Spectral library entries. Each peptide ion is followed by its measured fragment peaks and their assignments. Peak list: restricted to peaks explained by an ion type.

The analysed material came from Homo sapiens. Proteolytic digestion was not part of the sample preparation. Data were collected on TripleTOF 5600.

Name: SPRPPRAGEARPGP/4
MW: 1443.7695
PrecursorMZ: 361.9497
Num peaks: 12
173.092 16 y2
231.138 16 b6+++
270.144 13 y3
351.215 10 PRP internal
410.235 11 b8++
420.902 22 y12+++
443.910 100 b13+++
453.253 86 y13+++
497.287 15 y5
608.319 16 y6-H2O
626.326 16 y6
1104.597 38 y11
Posterior probability: 0.99